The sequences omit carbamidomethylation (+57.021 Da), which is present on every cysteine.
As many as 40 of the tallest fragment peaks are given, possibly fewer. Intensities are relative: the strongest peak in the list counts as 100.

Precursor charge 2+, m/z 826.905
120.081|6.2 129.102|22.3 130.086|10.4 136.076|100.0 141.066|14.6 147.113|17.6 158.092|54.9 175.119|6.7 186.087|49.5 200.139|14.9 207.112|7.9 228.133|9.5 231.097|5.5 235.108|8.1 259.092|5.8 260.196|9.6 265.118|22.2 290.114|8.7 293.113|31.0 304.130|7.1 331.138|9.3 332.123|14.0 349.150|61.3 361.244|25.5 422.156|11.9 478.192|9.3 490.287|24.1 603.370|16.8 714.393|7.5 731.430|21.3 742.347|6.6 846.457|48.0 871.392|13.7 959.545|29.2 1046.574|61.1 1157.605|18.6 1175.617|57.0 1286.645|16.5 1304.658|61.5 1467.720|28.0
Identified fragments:
m/z 147.113: y_1 +K
m/z 260.196: y_2 +L
m/z 361.244: y_3 +T
m/z 490.287: y_4 +E
m/z 603.370: y_5 +L
m/z 731.430: y_6 +Q
m/z 846.457: y_7 +D
m/z 959.545: y_8 +L
m/z 1046.574: y_9 +S
m/z 1175.617: y_10 +E
m/z 1304.658: y_11 +E
m/z 1467.720: y_12 +Y
m/z 186.087: b_2 +NA
m/z 349.150: b_3 +Y
m/z 478.192: b_4 +E
m/z 129.102: y_1-H2O
m/z 130.086: y_1-NH3
m/z 1157.605: y_10-H2O
m/z 1286.645: y_11-H2O
m/z 331.138: b_3-H2O
m/z 332.123: b_3-NH3
m/z 158.092: a_2
m/z 207.112: int AY-CO
m/z 231.097: int ET
m/z 235.108: int AY
m/z 259.092: int EE
m/z 265.118: int YE-CO
m/z 293.113: int YE
m/z 422.156: int YEE
m/z 136.076: imm Y
Proposed peptide: NAYEESLDQLETLK
Conf.: 99%
Mods: none | Molecular formula: C71H113N17O28 | Theoretical neutral mass: 1651.7941 Da | Matched intensity: 90% | Cleavages seen: 12 of 13 | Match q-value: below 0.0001

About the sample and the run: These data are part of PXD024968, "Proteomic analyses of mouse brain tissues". The material is from Mus musculus. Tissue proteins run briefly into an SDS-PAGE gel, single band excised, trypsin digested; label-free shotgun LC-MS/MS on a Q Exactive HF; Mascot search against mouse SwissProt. Peptides were produced with trypsin as the protease. Run on Q Exactive HF, fragmented with HCD.